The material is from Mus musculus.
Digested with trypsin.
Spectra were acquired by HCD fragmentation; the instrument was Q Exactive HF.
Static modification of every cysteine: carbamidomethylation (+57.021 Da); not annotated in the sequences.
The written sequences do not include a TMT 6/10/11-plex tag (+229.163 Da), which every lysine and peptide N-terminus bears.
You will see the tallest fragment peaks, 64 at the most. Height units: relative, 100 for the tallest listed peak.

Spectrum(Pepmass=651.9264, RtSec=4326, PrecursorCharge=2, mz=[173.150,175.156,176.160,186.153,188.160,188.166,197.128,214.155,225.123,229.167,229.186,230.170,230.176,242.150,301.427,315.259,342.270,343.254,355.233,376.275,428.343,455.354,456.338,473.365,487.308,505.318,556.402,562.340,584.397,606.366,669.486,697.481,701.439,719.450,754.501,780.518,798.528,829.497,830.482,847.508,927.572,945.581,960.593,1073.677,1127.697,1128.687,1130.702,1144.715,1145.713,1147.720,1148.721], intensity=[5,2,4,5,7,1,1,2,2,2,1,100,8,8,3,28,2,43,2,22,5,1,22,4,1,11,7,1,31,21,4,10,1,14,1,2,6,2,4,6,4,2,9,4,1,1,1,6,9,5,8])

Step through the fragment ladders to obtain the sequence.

Converting the precursor at m/z 651.9264 (2+) to neutral mass gives 1301.838 Da.

y series read C-terminus first; origin at water plus a proton (19.018):
y1 376.275: +357.257 = K(+229.16)
y2 505.318: +129.043 = E
y3 606.366: +101.048 = T
y4 719.450: +113.084 = L/I
y5 847.508: +128.058 = Q
y6 960.593: +113.085 = L/I
Whole peptide (MH+) minus the last y ion: 342.25 = L/I with the terminal +229.16

b ions in order from the N-terminus, measured from a proton (1.007):
b1 343.254: +342.247 = L/I with the terminal +229.16
b2 456.338: +113.084 = L/I
b3 584.397: +128.059 = Q
b4 697.481: +113.084 = L/I
b5 798.528: +101.047 = T
b6 927.572: +129.044 = E
What remains between the final b ion and the whole peptide (MH+, less water)? 357.26 = K(+229.16)

Result: LLQLTEK, 1301.832 Da (calculated). The mass differences alone cannot distinguish L from I.

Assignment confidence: 99%
Assignments:
* 376.275 = y1
* 505.318 = y2
* 606.366 = y3
* 719.450 = y4
* 847.508 = y5
* 960.593 = y6
* 343.254 = b1
* 456.338 = b2
* 584.397 = b3
* 697.481 = b4
* 798.528 = b5
* 927.572 = b6
* 487.308 = y2-H2O
* 701.439 = y4-H2O
* 829.497 = y5-H2O
* 830.482 = y5-NH3
* 780.518 = b5-H2O
* 315.259 = a1
* 428.343 = a2
* 556.402 = a3
* 669.486 = a4
* 214.155 = int LQ-CO
* 242.150 = int LQ
* 355.233 = int LQL
* 230.170 = cleaved tag